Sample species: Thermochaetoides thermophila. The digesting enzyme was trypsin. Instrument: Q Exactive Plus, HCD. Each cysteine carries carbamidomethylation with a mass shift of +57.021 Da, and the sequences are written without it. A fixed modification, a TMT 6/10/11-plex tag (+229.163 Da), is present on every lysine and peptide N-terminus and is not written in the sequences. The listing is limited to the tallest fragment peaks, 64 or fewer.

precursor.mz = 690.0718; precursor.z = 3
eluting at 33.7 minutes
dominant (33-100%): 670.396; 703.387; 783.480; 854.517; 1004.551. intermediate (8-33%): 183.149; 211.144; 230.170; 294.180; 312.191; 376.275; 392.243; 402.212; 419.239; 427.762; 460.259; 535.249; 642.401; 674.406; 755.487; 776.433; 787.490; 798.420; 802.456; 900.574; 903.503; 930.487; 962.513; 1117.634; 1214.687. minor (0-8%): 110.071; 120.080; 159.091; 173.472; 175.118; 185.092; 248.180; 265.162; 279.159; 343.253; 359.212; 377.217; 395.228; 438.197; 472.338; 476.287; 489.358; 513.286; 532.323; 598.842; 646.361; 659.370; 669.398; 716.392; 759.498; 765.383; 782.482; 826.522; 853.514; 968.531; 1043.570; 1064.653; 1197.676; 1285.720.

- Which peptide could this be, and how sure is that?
    ETPILAPLTTVGNLPFR (confidence 99%)

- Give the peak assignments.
  854.517 is b6; 670.396 is b4; 783.480 is b5; 703.387 is y6; 1004.551 is y9; 903.503 is y8; 1214.687 is y11; 802.456 is y7; 183.149 is internal-PI-28; 460.259 is b2; 211.144 is internal-PI; 419.239 is y3; 642.401 is a4; 1117.634 is y10; 294.180 is internal-TPI-18; 402.212 is y3-17; 230.170 is intact tag; 312.191 is internal-TPI; 755.487 is a5; 120.080 is immonium F; 175.118 is y1; 646.361 is y5; 826.522 is a6; 598.842 is y11-18^2; 359.212 is b1; 532.323 is y4; 1285.720 is y12; 1064.653 is b8

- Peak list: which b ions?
  b1, b2, b4, b5, b6 and b8.